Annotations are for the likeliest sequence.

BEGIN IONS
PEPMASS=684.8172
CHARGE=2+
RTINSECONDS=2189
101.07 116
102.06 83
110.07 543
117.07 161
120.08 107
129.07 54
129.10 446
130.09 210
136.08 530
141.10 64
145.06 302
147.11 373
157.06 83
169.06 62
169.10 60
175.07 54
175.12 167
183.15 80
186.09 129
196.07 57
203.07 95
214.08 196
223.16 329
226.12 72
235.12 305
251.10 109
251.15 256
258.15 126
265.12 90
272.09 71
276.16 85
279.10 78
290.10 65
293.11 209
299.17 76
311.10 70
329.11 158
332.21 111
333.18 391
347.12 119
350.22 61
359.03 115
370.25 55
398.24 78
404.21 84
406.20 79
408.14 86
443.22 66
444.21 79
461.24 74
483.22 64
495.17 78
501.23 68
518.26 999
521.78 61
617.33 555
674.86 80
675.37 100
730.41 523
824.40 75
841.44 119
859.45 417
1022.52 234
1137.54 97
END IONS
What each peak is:
y1	147.11
y2	276.16
y3	333.18
y4	461.24
y5	518.26
y6	617.33
y7	730.41
y8	859.45
y9	1022.52
y10	1137.54
b2	145.06
b4	347.12
y1-H2O	129.10
y1-NH3	130.09
y2-H2O	258.15
y4-H2O	443.22
y4-NH3	444.21
y5-NH3	501.23
y8-H2O	841.44
b3-H2O	214.08
b4-H2O	329.11
a2	117.07
internal SS-H2O	157.06
internal SS	175.07
internal GQ	186.09
internal SD	203.07
internal DY-CO	251.10
internal YE-CO	265.12
internal SSD-H2O	272.09
internal DY	279.10
internal SSD	290.10
internal YE	293.11
internal LVGQ	398.24
internal YEL	406.20
internal DYE	408.14
internal SDYE	495.17
Q immonium	101.07
E immonium	102.06
Y immonium	136.08
Possible identities:
1) GSSDYELVGQGEK (confidence 0.99)
Theoretical neutral mass: 1367.6205 Da; Share of listed intensity explained: 72%; Bonds covered: 11 of 12; Protein: Dynactin subunit 2 (DCTN2-p50, Q7K2D2); Position in protein: 84-96; Protein's organism: Drosophila melanogaster

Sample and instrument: Organism: Drosophila melanogaster. Proteins were digested with trypsin. Spectra from Q Exactive, fragmentation method HCD.